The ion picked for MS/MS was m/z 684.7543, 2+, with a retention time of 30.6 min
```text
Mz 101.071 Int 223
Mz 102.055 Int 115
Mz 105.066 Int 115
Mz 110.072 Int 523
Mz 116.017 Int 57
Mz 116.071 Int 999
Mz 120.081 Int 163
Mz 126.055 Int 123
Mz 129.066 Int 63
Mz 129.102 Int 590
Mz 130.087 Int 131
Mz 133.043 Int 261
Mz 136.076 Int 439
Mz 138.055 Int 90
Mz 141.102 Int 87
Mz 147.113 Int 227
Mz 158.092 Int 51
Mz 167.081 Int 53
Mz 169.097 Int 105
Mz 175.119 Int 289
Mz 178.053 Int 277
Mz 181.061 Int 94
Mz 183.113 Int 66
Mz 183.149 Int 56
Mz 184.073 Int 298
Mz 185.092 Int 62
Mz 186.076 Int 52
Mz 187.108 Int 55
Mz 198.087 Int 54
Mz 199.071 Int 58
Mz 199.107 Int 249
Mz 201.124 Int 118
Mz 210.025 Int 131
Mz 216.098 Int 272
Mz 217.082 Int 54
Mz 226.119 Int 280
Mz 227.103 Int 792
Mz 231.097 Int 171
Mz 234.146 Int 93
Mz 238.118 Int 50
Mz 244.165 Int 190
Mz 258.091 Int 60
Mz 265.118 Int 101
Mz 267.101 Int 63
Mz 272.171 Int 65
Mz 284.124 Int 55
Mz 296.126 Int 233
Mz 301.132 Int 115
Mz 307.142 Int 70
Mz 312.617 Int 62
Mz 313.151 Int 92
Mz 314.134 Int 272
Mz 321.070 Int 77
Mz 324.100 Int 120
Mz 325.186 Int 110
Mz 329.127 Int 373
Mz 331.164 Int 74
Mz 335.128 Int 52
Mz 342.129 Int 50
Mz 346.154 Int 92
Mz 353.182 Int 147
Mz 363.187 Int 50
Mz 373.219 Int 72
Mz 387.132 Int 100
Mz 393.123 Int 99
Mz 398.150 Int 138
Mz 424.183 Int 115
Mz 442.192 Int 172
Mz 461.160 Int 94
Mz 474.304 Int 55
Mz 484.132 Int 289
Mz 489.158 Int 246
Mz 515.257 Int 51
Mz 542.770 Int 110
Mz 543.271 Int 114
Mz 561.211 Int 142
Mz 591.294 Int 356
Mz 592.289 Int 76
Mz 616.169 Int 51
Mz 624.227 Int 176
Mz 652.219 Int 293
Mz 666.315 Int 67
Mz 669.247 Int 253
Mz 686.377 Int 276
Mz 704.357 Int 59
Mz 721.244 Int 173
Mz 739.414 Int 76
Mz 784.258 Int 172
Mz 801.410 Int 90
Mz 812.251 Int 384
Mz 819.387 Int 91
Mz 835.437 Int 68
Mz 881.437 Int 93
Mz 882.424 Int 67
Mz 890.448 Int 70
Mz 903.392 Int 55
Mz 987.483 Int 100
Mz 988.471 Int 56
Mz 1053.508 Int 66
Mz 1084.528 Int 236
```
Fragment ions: 116.07 [y1 +P] | 331.16 [y3 +SQ] | 169.10 [b2 +PA] | 329.13 [b3 +C(+57.02)] | 489.16 [b4 +C(+57.02)] | 652.22 [b5 +Y] | 812.25 [b6 +C(+57.02)] | 226.12 [y2-H2O] | 227.10 [y2-NH3] | 313.15 [y3-H2O] | 314.13 [y3-NH3] | 442.19 [y4-H2O] | 141.10 [a2] | 301.13 [a3] | 461.16 [a4] | 624.23 [a5] | 784.26 [a6] | 387.13 [internal C(+57.02)PE] | 484.13 [internal C(+57.02)C(+57.02)Y] | 101.07 [immonium Q] | 102.06 [immonium E] | 133.04 [immonium C(cam)] | 136.08 [immonium Y]
Match: PAC(+57.02)C(+57.02)YC(+57.02)PESQP, 99%
Formula: C55H81N15O20S3
Precursor mass error: -0.3 ppm
Explained intensity: 39%
Bonds covered: 7 of 10

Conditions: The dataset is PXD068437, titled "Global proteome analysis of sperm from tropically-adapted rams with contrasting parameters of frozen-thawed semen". Sample organism: Ovis aries. Recorded for this sample: strain: hair sheep. Digested with trypsin. The peptides were measured on Q Exactive Plus.